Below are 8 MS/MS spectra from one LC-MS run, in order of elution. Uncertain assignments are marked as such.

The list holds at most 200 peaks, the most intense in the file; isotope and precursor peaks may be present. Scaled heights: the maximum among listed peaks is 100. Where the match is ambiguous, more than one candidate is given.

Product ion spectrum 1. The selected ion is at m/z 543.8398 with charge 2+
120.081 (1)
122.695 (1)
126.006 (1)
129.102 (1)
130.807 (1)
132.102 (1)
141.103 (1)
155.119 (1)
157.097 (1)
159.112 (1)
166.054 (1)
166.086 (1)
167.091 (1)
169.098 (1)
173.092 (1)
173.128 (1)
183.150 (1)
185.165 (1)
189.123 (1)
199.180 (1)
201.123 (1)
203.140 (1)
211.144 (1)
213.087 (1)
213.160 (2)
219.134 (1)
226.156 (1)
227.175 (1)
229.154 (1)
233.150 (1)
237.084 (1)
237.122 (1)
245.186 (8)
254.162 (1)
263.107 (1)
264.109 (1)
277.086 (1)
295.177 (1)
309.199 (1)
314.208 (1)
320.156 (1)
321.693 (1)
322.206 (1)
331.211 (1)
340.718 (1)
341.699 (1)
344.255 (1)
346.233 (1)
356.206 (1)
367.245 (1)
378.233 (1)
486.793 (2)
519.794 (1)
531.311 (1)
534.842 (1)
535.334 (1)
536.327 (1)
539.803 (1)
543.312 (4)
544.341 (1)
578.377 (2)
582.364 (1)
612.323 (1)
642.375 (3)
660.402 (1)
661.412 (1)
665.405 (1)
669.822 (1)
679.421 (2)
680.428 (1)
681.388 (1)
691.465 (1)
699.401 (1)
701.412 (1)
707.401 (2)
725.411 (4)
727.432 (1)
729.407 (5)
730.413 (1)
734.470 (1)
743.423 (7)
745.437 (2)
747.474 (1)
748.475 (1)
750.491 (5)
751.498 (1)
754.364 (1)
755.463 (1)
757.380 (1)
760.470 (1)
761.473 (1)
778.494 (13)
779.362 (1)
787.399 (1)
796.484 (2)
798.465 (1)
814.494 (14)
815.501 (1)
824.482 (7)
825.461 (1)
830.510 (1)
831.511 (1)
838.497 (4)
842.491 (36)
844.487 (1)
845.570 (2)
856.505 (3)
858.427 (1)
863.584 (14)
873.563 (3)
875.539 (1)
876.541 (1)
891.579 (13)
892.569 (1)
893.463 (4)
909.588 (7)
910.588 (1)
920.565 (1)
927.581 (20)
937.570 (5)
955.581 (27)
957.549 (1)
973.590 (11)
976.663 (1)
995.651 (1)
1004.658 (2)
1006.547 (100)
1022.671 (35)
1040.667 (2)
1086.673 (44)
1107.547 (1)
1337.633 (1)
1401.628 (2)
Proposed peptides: {"LPRM[Oxidation]KTVLL": "95%"}
Modifications: oxidation on M4; Neutral mass: 1085.665 Da; Residues the ladder does not order: M4-K5
Labelled peaks:
y(1): 132.102
a(2): 183.150
b(2): 211.144
y(2)-H2O: 227.175
y(2): 245.186
internal TVL: 314.208
b(5)²⁺: 321.693
y(3): 344.255
b(3): 367.245
b(5)-CH4SO: 578.377
b(5): 642.375
b(6)-CH4SO: 679.421
b(6)-CH4SO isotope: 680.428
b(6)-H2O: 725.411
internal PRM[Oxidation]KTV: 729.407
internal PRM[Oxidation]KTV isotope: 730.413
b(6): 743.423
b(7)-CH4SO: 778.494
a(7): 814.494
a(7) isotope: 815.501
b(7)-H2O: 824.482
b(7)-NH3: 825.461
b(7): 842.491
b(8)-CH4SO: 891.579
y(8)-CH4SO: 909.588
y(8)-CH4SO isotope: 910.588
a(8): 927.581
b(8)-H2O: 937.570
b(8): 955.581
y(8): 973.590
p: 1086.673

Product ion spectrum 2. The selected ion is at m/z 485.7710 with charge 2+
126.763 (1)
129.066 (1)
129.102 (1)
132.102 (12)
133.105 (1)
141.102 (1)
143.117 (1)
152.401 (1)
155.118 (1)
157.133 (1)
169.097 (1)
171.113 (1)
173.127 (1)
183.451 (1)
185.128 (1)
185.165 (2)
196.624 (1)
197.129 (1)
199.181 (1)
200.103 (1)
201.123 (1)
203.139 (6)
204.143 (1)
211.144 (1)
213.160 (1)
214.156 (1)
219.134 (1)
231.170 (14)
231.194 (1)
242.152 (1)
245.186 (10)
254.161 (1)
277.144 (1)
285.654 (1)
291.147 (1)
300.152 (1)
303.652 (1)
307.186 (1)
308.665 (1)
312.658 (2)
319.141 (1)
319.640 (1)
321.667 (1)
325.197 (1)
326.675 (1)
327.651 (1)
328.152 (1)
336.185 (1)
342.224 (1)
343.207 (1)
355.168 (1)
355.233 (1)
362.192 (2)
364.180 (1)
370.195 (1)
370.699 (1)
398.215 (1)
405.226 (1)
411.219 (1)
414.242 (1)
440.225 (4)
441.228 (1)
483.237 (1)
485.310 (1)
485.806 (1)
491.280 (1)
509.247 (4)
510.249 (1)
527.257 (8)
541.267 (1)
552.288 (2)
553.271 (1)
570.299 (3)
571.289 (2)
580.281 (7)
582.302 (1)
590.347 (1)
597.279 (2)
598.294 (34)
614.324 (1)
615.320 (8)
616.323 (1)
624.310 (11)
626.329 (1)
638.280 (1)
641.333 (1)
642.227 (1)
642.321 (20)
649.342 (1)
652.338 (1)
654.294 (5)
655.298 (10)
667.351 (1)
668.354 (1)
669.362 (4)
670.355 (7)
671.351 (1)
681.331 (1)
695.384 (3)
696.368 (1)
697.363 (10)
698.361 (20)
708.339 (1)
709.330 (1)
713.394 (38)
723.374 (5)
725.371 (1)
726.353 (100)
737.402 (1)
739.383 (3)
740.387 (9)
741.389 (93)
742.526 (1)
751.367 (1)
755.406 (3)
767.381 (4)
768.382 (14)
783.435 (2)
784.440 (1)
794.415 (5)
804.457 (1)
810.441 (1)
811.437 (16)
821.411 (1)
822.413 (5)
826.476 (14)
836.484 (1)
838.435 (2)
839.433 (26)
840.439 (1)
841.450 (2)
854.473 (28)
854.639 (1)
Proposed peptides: {"RPADSAQLL": "95%"}
Modifications: none; Neutral mass: 969.527 Da; Residues the ladder does not order: R1-P2
Labelled peaks:
y(1): 132.102
y(1) isotope: 133.105
y(2): 245.186
b(2): 254.161
b(3)-H2O: 307.186
b(3): 325.197
b(7)-NH3²⁺: 355.168
y(3)-H2O: 355.233
b(8)-H2O²⁺: 411.219
b(4): 440.225
b(4) isotope: 441.228
b(5)-H2O: 509.247
b(5)-H2O isotope: 510.249
b(5): 527.257
a(6): 570.299
b(6)-H2O: 580.281
b(6): 598.294
a(7): 698.361
b(7)-H2O: 708.339
b(7)-NH3: 709.330
b(7): 726.353
a(8): 811.437
b(8)-NH3: 822.413
b(8): 839.433
b(8) isotope: 840.439

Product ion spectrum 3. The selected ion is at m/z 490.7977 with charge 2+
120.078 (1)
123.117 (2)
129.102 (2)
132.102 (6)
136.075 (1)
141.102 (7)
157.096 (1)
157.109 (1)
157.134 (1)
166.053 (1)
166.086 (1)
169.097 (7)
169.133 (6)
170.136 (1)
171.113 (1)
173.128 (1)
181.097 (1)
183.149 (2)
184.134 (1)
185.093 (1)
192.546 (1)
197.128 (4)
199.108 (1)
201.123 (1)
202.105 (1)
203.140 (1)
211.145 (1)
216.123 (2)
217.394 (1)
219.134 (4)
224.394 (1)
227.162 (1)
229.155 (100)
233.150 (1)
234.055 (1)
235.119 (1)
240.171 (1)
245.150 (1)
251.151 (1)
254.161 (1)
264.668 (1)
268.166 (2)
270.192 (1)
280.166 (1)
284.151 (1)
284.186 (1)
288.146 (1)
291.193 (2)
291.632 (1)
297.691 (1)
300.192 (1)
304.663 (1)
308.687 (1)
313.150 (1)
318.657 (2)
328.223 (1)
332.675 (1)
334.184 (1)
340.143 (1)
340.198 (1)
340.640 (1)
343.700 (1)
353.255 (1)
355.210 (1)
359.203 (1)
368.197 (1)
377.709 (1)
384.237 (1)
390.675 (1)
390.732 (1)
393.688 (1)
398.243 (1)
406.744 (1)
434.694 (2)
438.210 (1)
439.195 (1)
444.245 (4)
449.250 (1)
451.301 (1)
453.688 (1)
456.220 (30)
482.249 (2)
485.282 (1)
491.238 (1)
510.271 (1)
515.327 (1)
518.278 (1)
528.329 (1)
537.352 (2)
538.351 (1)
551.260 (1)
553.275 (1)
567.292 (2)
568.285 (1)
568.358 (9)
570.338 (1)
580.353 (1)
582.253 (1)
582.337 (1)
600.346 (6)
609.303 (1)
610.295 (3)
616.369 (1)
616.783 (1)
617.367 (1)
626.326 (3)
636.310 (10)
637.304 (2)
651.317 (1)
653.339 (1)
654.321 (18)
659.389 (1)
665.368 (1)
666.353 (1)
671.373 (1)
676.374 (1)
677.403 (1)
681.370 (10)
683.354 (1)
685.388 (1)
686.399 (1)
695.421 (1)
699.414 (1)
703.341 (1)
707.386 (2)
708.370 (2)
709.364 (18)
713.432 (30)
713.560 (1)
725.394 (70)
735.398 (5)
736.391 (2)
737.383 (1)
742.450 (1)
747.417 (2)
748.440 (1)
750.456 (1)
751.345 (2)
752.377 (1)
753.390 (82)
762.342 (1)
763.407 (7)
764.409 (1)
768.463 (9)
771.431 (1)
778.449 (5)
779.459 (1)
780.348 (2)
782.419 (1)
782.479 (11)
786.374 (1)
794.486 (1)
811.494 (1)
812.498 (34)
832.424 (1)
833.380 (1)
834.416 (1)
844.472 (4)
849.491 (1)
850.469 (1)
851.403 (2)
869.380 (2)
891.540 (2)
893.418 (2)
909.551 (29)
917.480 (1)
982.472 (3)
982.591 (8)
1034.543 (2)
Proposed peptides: {"APVIRPGGTL": "98%"}
Modifications: none; Neutral mass: 979.581 Da; Residues the ladder does not order: P6-G8
Labelled peaks:
y(1): 132.102
a(2): 141.102
b(2): 169.097
y(2): 233.150
a(3): 240.171
b(3): 268.166
internal PGGT: 313.150
y(8)-NH3²⁺: 398.243
y(5): 444.245
b(5): 537.352
b(5) isotope: 538.351
y(6)-H2O: 582.337
y(6): 600.346
y(7)-H2O: 695.421
y(7): 713.432
b(8): 748.440
y(8)-H2O: 794.486
y(8): 812.498
b(9): 849.491
y(9)-H2O: 891.540
y(9): 909.551

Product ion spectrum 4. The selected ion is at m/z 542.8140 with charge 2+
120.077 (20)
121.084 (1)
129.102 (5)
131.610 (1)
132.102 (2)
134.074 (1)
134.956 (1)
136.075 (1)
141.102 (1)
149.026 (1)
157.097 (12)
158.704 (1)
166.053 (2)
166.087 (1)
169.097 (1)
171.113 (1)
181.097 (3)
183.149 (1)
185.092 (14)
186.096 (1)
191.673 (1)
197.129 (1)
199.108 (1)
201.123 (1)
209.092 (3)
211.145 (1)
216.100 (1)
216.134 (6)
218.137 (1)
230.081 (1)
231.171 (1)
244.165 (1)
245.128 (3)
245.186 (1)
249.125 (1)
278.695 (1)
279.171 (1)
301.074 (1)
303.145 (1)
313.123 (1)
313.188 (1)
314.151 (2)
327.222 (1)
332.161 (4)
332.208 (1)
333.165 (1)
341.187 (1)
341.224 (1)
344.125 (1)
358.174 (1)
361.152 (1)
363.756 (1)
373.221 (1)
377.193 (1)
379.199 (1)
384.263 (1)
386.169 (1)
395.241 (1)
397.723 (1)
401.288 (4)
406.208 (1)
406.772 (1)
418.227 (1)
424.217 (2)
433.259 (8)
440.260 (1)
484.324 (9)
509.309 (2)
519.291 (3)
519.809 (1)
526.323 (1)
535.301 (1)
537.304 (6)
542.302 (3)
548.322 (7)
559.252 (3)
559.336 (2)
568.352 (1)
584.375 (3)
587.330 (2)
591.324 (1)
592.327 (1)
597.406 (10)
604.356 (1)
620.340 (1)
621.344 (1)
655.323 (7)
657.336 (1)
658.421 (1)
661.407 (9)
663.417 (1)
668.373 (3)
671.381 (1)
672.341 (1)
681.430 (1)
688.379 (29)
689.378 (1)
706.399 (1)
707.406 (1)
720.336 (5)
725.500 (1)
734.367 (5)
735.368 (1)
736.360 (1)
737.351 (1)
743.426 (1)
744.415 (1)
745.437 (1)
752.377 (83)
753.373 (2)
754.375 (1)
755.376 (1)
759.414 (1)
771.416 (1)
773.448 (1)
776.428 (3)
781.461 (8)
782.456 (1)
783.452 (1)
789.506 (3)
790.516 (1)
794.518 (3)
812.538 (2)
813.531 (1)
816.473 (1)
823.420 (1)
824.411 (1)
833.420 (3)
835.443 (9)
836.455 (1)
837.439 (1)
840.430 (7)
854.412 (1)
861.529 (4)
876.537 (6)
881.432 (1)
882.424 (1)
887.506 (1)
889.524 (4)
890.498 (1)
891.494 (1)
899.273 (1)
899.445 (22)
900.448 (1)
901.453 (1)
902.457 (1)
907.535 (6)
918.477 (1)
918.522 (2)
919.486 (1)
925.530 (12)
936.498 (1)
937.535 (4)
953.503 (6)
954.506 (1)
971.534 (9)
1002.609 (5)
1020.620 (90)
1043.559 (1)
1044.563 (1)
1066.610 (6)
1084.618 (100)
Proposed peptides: {"[Gln->pyro-Glu]-QPSKLM[Oxidation]RLL": "90%"}
Modifications: cyclisation to pyroglutamate on the N-terminus and oxidation on M6; Neutral mass: 1083.613 Da; Residues the ladder does not order: Q1-P2
Labelled peaks:
y(1): 132.102
a(2): 181.097
b(2): 209.092
y(2): 245.186
y(3)-NH3: 384.263
y(3): 401.288
b(4)-H2O: 406.208
b(4): 424.217
y(4)-CH4SO: 484.324
a(5): 509.309
b(5)-H2O: 519.291
b(5): 537.304
y(4): 548.322
y(5)-CH4SO: 597.406
b(6)-CH4SO: 620.340
b(6)-CH4SO isotope: 621.344
y(5): 661.407
y(6)-CH4SO: 725.500
y(6): 789.506
y(6) isotope: 790.516
y(7)-CH4SO: 812.538
b(7)-NH3: 823.420
y(7): 876.537
b(8)-CH4SO: 889.524
b(8)-NH3: 936.498
p: 1084.618
Likely also present: SPFPSRVFM[Oxidation] (2+, m/z 542.27): y(1) 166.053, b(2) 185.092, y(2) 313.123, b(3) 332.161, y(5) 655.323, y(6) 752.377, b(7) 771.416, y(7) 899.445, b(8) 918.477

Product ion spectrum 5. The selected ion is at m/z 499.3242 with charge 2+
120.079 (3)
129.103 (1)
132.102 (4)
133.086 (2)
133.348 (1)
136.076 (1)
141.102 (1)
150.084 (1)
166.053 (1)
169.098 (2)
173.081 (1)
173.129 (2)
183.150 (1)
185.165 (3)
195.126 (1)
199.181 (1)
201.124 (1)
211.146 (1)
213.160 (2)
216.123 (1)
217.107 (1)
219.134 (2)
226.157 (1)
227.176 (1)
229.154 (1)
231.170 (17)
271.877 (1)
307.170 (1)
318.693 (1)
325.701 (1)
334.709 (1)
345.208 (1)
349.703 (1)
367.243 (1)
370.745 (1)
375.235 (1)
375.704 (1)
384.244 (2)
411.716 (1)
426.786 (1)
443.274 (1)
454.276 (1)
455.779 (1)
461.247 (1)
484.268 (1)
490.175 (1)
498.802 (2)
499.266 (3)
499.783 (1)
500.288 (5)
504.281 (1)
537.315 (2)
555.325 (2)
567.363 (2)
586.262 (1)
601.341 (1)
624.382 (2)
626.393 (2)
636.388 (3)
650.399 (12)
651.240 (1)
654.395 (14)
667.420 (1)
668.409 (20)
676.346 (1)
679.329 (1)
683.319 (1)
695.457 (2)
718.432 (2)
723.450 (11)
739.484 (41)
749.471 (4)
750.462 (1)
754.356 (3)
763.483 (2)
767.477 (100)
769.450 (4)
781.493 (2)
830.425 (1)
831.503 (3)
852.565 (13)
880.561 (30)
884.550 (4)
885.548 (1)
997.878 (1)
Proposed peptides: {"IPRSITVLV": "95%"}
Modifications: none; Neutral mass: 996.634 Da; Residues the ladder does not order: none
Labelled peaks:
internal SI-CO: 173.129
a(2): 183.150
internal SI: 201.124
b(2): 211.146
y(2)-H2O: 213.160
y(2): 231.170
b(6)-H2O²⁺: 325.701
b(6)²⁺: 334.709
b(3): 367.243
b(7)-H2O²⁺: 375.235
b(7)²⁺: 384.244
b(4): 454.276
internal PRSIT: 555.325
b(5): 567.363
b(6)-H2O: 650.399
internal PRSITV: 654.395
b(6): 668.409
a(7): 739.484
b(7)-H2O: 749.471
b(7)-NH3: 750.462
b(7): 767.477
a(8): 852.565
b(8): 880.561
y(8): 884.550
y(8) isotope: 885.548

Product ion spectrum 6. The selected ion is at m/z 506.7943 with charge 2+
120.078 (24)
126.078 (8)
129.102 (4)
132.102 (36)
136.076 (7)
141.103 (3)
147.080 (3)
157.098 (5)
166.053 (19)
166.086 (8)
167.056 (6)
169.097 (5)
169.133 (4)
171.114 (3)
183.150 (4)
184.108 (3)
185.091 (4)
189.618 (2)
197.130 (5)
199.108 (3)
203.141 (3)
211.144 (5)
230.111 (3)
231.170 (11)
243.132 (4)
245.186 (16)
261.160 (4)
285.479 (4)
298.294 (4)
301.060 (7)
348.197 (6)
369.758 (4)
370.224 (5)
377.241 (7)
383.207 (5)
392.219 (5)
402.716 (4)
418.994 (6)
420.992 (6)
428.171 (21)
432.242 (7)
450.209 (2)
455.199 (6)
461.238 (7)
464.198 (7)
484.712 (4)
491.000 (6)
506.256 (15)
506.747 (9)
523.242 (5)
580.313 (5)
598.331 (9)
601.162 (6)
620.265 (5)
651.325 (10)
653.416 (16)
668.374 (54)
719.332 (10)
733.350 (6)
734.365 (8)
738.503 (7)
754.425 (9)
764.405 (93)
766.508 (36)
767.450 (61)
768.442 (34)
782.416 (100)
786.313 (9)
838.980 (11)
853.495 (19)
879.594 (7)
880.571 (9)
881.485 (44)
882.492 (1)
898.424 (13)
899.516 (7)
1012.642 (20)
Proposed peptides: no reliable match
Neutral mass: 1011.574 Da

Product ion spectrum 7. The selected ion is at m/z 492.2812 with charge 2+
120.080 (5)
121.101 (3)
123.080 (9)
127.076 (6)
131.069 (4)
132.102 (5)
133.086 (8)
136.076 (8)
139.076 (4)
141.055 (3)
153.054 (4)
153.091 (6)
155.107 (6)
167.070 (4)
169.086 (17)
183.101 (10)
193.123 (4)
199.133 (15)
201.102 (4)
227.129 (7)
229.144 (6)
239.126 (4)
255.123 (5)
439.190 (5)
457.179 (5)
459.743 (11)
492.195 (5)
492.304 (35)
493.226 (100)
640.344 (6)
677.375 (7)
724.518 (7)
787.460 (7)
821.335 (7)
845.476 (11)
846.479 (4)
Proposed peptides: not identified
Neutral mass: 982.548 Da

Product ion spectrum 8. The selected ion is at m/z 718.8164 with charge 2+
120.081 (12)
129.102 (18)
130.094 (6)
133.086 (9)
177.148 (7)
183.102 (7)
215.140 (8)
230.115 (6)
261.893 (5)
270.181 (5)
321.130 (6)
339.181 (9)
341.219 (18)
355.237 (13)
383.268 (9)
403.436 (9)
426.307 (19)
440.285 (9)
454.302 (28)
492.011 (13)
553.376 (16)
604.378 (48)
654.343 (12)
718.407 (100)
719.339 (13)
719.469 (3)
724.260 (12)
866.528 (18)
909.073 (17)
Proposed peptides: unknown
Neutral mass: 1435.618 Da

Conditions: Taxon: Homo sapiens. Recorded for this sample: strain: C1R.B*07:02; material: B-lymphoblastoid cells; genotype: transfected with HLA-B*07:02; treatment: uninfected; extract: HLA class I peptides immunopurified with W6/32 antibody; fraction: pool 4. Protease digestion: not performed. Spectra were acquired on Q Exactive.